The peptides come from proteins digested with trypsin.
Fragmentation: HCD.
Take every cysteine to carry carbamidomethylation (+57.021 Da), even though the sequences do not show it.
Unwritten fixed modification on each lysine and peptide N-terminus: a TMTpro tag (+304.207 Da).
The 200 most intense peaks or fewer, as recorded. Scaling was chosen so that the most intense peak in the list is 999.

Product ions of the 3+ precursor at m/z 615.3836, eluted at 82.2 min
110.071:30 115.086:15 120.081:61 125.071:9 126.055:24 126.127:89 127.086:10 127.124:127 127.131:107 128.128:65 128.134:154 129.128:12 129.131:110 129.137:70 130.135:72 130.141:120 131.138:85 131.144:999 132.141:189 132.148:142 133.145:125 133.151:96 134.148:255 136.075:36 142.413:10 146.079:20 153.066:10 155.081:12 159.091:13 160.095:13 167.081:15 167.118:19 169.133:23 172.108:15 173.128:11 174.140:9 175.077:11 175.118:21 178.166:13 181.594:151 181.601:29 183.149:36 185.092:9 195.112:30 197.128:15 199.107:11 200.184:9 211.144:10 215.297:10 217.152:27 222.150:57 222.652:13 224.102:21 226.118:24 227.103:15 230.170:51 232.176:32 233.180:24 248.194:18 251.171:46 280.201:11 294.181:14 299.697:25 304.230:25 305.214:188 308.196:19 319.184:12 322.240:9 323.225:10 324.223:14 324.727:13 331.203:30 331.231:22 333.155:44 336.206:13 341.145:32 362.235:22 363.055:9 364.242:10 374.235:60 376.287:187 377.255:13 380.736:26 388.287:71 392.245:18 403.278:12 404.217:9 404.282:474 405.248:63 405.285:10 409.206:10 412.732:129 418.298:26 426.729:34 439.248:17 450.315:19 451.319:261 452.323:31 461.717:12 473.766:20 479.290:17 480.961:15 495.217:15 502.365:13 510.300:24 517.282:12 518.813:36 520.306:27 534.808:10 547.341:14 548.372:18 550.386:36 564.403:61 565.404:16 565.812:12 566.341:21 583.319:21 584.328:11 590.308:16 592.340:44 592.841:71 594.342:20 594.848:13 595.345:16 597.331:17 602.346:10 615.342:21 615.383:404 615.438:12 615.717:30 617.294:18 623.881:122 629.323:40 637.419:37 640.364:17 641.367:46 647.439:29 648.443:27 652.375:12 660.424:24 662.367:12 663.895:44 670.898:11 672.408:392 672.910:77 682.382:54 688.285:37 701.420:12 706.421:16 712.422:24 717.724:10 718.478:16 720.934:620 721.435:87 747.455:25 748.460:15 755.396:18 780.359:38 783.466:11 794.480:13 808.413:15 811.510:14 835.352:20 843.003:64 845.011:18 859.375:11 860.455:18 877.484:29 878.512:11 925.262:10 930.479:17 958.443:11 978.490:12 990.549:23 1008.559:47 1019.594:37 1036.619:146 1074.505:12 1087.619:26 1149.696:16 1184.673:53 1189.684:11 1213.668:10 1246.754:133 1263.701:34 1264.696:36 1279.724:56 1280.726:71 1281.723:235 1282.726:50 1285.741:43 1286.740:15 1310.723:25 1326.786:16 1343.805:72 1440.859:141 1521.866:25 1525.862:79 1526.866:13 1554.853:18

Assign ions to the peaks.
tag reporter	131.144
y10++	720.934
b1	404.282
p+++	615.383
y9++	672.408
y1	451.319
tag reporter	134.148
tag reporter	132.141
intact tag	305.214
a1	376.287
tag reporter	128.134
y6	1036.619
tag reporter	132.148
y10	1440.859
y8	1246.754
tag reporter	127.124
tag reporter	133.145
y8++	623.881
tag reporter	130.141
tag reporter	129.131
tag reporter	127.131
tag reporter	133.151
tag reporter	126.127
y10++ 13C	721.435
tag reporter	131.138
y9++ 13C	672.910
tag reporter	130.135
y9	1343.805
tag reporter	129.137
tag reporter	128.128
internal PPPL	405.248
immonium F	120.081
y9-NH3++	663.895
internal QFG	333.155
y6-NH3	1019.594
y6++	518.813
internal PL-CO	183.149
y1 13C	452.323
p+++ 13C	615.717
internal PP	195.112
y10-NH3++	712.422
internal PQ	226.118
y6-NH3++	510.300
internal PLPQF	583.319
internal PPL	308.196
internal PP-CO	167.118
y7	1149.696
y9-NH3	1326.786
y10+++	480.961
y4	811.510
y4-NH3	794.480
tag reporter	129.128
b1 13C	405.285
internal PL	211.144

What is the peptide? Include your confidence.
VPPPLPQFGRK
Probability: 99%